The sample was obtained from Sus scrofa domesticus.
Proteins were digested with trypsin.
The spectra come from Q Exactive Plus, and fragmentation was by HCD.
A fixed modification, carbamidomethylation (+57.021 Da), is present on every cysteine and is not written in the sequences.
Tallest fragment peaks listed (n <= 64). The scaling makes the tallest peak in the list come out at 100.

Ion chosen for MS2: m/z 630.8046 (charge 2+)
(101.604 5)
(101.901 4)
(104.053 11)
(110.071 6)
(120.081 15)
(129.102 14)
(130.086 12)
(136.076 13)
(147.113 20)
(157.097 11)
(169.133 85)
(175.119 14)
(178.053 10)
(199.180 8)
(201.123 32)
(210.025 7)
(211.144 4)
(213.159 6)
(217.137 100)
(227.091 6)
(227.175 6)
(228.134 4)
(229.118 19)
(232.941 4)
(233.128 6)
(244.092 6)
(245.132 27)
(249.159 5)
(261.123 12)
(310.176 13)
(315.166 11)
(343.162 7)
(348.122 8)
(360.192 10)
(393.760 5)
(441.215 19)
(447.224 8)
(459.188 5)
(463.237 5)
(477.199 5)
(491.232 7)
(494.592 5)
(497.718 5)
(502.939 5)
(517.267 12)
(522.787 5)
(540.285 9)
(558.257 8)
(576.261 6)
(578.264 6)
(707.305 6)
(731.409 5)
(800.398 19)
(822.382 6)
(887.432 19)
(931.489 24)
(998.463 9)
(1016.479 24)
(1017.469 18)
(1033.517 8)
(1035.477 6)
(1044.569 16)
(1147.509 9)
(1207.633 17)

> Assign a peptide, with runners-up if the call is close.
1) IMESPYVMYK (high, 99%)

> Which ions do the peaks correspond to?
y1 = 147.11, y2 = 310.18, y3 = 441.22, y4 = 540.29, y6 = 800.40, y7 = 887.43, y8 = 1016.48, y9 = 1147.51, b2 = 245.13, b5 = 558.26, y1-H2O = 129.10, y1-NH3 = 130.09, y8-H2O = 998.46, a2 = 217.14, MES internal = 348.12, PYV internal = 360.19, SPYV internal = 447.22, ESPY internal = 477.20, PYVM internal = 491.23, imm. M = 104.05, imm. Y = 136.08